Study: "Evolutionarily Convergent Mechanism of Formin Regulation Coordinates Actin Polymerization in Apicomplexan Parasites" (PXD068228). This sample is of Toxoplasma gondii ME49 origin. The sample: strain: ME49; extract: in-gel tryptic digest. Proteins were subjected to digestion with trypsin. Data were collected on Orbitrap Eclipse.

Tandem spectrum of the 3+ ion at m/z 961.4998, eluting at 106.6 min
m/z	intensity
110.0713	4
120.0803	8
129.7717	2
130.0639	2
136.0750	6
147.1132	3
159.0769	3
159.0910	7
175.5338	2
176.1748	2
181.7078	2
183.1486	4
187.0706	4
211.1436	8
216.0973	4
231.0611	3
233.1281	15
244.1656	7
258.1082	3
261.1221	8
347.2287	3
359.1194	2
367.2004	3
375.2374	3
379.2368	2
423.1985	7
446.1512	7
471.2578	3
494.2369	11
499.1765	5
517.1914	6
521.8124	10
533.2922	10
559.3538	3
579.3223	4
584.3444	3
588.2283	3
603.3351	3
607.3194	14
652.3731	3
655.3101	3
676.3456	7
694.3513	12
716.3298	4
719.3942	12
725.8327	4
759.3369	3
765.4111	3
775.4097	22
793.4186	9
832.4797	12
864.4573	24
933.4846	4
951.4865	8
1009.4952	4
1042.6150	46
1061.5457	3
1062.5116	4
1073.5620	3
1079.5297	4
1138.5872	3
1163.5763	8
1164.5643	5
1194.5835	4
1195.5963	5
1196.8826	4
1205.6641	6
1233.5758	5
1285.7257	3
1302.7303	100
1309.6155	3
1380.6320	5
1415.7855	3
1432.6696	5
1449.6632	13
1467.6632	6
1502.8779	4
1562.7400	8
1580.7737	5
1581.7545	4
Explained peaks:
- 147.1132: y1 +K
- 347.2287: y3 +SL
- 533.2922: y5 +GE
- 719.3942: y7 +SV
- 832.4797: y8 +L
- 1042.6150: y10 +PL
- 521.8124: y10++
- 1205.6641: y11 +Y
- 603.3351: y11++
- 1302.7303: y12 +P
- 1138.5872: y22++
- 187.0706: b2 +DA
- 423.1985: b4 +VH
- 494.2369: b5 +A
- 607.3194: b6 +L
- 694.3513: b7 +S
- 793.4186: b8 +V
- 864.4573: b9 +A
- 951.4865: b10 +S
- 1079.5297: b11 +Q
- 1194.5835: b12 +D
- 1309.6155: b13 +D
- 655.3101: b13++
- 1380.6320: b14 +A
- 1467.6632: b15 +S
- 1580.7737: b16 +L
- 1285.7257: y12-NH3
- 676.3456: b7-H2O
- 775.4097: b8-H2O
- 933.4846: b10-H2O
- 1061.5457: b11-H2O
- 1062.5116: b11-NH3
- 1449.6632: b15-H2O
- 725.8327: b15-NH3++
- 1562.7400: b16-H2O
- 1073.5620: b21-H2O++
- 1195.5963: b24-NH3++
- 159.0769: a2
- 579.3223: a6
- 183.1486: LP-CO internal
- 211.1436: LP internal
- 216.0973: SQ internal
- 231.0611: DD internal
- 233.1281: PY-CO internal
- 261.1221: PY internal
- 359.1194: QDD internal
- 446.1512: SQDD internal
- 471.2578: LPYP internal
- 584.3444: PYPLL internal
- 110.0713: H immonium
- 136.0750: Y immonium
Possible sequences:
1) DAVHALSVASQDDASLPYPLLSVGESLK | confident, 99%
Modifications: none | Molecular formula: C127H204N32O44 | Theoretical neutral mass: 2881.4709 Da | Bonds covered: 21 of 27 | Stretches of unproven order: D1-A2, V3-H4, P19-L20, S22-V23, G24-E25, S26-L27